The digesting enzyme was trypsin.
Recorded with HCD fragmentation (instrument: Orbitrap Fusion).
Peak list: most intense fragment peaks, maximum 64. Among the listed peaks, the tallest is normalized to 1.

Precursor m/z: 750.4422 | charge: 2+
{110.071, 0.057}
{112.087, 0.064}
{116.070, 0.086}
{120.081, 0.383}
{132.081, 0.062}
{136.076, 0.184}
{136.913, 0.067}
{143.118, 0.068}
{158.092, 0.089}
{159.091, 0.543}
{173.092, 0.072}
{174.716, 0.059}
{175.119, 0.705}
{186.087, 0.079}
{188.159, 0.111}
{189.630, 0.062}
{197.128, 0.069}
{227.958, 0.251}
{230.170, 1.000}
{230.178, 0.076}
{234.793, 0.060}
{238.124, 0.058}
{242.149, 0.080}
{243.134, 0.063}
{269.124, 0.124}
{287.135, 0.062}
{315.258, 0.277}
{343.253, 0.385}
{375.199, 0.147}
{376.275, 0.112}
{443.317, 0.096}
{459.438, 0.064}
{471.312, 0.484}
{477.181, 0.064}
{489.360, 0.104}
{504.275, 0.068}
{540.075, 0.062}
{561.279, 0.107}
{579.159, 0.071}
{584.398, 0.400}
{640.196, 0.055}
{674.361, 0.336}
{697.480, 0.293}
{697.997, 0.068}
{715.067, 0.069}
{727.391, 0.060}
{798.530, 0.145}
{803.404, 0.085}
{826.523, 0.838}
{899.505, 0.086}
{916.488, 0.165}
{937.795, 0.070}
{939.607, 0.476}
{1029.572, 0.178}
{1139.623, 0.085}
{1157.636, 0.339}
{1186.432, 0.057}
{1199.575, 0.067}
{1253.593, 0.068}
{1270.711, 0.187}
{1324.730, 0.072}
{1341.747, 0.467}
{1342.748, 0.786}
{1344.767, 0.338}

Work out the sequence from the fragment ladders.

Precursor m/z = 750.4422, charge = 2+, neutral mass = 1498.870 Da.

y ions read from the C-terminal end; the starting point is water plus a proton (19.018):
y1 175.119: +156.101 = R
y3 375.199: +200.080 = perhaps A + E (order unknown)
y4 561.279: +186.080 = W
y5 674.361: +113.082 = L/I
y6 803.404: +129.043 = E
y7 916.488: +113.084 = L/I
y8 1029.572: +113.084 = L/I
y9 1157.636: +128.064 = Q
Spacing between the final y ion and MH+: 342.24 = L/I with the terminal +229.16

b series | from N-terminus | start H+ (1.007):
b1 343.253: +342.246 = L/I with the terminal +229.16
b2 471.312: +128.059 = Q
b3 584.398: +113.086 = L/I
b4 697.480: +113.082 = L/I
b5 826.523: +129.043 = E
b6 939.607: +113.084 = L/I

Combined: [TMT6plex]-LQLLELW<gap 200.080>R. These steps give only the mass of each gap. L stands for leucine or isoleucine, which have the same mass.

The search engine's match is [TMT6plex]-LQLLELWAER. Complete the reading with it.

200.080 = AE (calculated 200.080)
Whole peptide: calculated 1498.871 Da, measured 1498.870.

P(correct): 99%
Assigned peaks: 175.119 y1, 375.199 y3, 561.279 y4, 674.361 y5, 803.404 y6, 916.488 y7, 1029.572 y8, 1157.636 y9, 343.253 b1, 471.312 b2, 584.398 b3, 697.480 b4, 826.523 b5, 939.607 b6, 158.092 y1-NH3, 287.135 y2-NH3, 1139.623 y9-H2O, 315.258 a1, 443.317 a2, 798.530 a5, 242.149 internal QL, 243.134 internal LE, 112.087 imm R-NH3, 159.091 imm W, 230.170 tag ion